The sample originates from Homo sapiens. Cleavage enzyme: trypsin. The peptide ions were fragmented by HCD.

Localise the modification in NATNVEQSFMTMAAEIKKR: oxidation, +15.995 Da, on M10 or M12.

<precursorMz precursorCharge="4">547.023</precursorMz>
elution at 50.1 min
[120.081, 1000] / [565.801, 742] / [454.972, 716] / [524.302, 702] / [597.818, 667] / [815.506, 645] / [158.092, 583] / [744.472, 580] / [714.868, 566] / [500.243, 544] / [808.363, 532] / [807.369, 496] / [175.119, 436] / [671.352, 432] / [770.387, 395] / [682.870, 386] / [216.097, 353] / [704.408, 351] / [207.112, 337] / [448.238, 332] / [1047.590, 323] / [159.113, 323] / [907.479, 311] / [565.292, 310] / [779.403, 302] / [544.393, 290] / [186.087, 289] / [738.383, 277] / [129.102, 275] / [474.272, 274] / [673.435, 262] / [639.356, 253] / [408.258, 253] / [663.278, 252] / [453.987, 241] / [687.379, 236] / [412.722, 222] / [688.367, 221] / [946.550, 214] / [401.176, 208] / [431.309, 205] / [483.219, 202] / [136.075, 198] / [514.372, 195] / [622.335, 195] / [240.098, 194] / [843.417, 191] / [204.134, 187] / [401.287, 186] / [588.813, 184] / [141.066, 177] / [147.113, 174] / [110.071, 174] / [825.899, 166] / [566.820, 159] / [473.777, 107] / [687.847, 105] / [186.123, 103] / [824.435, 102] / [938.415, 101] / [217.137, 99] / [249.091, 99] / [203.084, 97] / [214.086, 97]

The modified residue is M10: NATNVEQSFM[+15.9949]TMAAEIKKR. Localization to M10 is in line with y9^2 at 524.302, y8 at 946.550 and y9 at 1047.590; localization to M12 is not.

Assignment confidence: near certain, 99%
Explained peaks: 120.081 = imm F | 158.092 = a2 | 175.119 = y1 | 186.087 = b2 | 203.084 = internal-MA | 216.097 = internal-TN | 249.091 = internal-M[+15.9949]T | 401.176 = b4 | 408.258 = y7^2 | 431.309 = y3 | 473.777 = y8^2 | 483.219 = b5-17 | 500.243 = b5 | 524.302 = y9^2 | 544.393 = y4 | 588.813 = y10-18^2 | 597.818 = y10^2 | 639.356 = y11-64^2 | 671.352 = y11^2 | 673.435 = y5 | 682.870 = y12-64^2 | 714.868 = y12^2 | 744.472 = y6 | 770.387 = y13-17^2 | 815.506 = y7 | 843.417 = y14^2 | 946.550 = y8 | 1047.590 = y9